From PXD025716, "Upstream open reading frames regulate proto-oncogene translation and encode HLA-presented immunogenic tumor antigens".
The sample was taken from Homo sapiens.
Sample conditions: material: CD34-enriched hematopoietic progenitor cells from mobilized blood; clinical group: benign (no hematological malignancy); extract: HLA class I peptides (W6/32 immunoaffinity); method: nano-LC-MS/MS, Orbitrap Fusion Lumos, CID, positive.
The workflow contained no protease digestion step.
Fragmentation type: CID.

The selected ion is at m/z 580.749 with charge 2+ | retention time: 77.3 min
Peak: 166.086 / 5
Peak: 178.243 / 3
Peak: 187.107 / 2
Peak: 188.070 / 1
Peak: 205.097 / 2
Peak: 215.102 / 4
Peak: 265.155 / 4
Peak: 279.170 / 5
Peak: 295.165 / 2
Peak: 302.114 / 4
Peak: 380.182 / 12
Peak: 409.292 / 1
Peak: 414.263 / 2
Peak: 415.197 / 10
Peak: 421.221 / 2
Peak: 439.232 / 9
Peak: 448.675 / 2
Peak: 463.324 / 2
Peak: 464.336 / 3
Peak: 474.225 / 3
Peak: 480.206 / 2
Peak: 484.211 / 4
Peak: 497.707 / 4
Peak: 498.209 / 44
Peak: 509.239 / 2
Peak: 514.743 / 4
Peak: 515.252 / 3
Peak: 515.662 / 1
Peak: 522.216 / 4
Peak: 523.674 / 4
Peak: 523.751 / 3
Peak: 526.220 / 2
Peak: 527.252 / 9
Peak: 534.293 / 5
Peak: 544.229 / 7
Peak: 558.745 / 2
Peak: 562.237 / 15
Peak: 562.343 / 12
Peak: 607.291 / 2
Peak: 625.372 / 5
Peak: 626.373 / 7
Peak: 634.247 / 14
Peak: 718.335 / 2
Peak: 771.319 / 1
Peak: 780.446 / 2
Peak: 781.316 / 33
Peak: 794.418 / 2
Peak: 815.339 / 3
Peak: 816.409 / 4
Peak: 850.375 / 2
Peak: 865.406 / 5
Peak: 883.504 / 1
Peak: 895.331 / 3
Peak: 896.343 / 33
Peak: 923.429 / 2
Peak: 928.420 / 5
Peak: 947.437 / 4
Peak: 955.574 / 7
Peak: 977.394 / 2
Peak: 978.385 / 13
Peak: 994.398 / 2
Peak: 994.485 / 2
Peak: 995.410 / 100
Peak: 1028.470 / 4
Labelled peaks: 166.086 [y(1) +F], 265.155 [y(2) +V], 380.182 [y(3) +D], 527.252 [y(4) +F], 771.319 [y(6) +DE], 634.247 [b(5)], 781.316 [b(6) +F], 896.343 [b(7) +D], 995.410 [b(8) +V], 509.239 [y(4)-H2O], 977.394 [b(8)-H2O], 978.385 [b(8)-NH3], 187.107 [int DV-CO], 215.102 [int DV]
Best match: FQNDEFDVF
Certainty: 99%
Runners-up: none in contention
Elemental formula: C54H69N11O18
Explained intensity: 50%
Bonds covered: 5 of 8
Protein match: Activating signal cointegrator 1 complex subunit 2 (ASCC2, Q9H1I8)
Organism: Homo sapiens
Observed mass: 1159.483 Da